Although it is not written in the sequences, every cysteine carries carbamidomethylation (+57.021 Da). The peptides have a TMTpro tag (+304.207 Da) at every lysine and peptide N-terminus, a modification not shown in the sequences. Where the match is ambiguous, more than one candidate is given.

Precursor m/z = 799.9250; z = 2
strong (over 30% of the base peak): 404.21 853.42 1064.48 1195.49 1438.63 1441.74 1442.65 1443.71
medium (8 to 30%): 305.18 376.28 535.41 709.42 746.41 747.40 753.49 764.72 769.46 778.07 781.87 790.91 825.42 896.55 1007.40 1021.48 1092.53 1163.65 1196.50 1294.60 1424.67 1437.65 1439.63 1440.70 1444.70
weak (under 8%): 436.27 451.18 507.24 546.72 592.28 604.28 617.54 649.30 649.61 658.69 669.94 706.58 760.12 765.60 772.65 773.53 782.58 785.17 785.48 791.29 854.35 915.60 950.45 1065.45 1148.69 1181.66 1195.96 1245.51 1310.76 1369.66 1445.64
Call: VMGGGFPAAAFGGR, probability 99%
PTMs: only the fixed ones; Formula: C66[13C]7H112N18[15N]2O18S; Explained intensity: 43%; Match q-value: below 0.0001; Protein match: Glutamate-1-semialdehyde 2,1-aminomutase (hemL, A0ABY3WGP3); Residues: 275-288; Organism: Streptomyces formicae; Stretches of unproven order: G4-F6, P7-A8
Assigned peaks: y(13) at 1195.49, y(12) at 1064.48, b(1) at 404.21, b(6) at 853.42, y(8) at 746.41, prec-H2O++ at 790.91, b(2) at 535.41, b(10) at 1163.65, y(8) iso1 at 747.40, a(1) at 376.28, b(9) at 1092.53, y(11) at 1007.40, a(6) at 825.42, b(8) at 1021.48, b(13) at 1424.67, y(4) at 436.27, b(11) at 1310.76, b(6) iso1 at 854.35, y(12) iso1 at 1065.45, b(3) at 592.28

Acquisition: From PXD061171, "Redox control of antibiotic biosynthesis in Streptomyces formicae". In terms of species, the sample is from Streptomyces formicae. Recorded for this sample: material: whole-cell biomass; medium: SFM agar; time: 5 days growth. The digestion used trypsin. Peptides were fragmented with CID and the spectra were recorded on Orbitrap Eclipse. MS2 resolution: low (0.5 m/z tolerance).